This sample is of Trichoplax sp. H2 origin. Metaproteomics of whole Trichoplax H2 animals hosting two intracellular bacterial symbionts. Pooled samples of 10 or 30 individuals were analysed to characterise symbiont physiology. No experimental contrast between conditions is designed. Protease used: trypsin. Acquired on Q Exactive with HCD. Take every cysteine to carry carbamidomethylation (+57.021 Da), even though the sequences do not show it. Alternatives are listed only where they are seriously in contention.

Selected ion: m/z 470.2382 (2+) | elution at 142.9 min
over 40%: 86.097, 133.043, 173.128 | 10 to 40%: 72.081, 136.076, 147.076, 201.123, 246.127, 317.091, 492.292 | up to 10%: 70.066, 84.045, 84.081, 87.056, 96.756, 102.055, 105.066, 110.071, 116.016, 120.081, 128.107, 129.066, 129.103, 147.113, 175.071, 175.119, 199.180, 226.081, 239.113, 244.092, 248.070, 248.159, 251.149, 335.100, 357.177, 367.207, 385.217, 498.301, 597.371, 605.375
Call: SSCIGLFR
Certainty: confident, 99%
Mods: only the fixed ones; Elemental formula: C40H66N12O12S; Precursor mass error: -2.7 ppm; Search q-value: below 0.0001; Protein match: glutathione transferase (TRIADDRAFT_37840, B3RZD9)
Peak labels:
ion	m/z
y1	175.119
y4	492.292
y5	605.375
b2	175.071
b3	335.100
b3-H2O	317.091
a2	147.076
Imm-L/I	86.097
Imm-F	120.081
Imm-C(cam)	133.043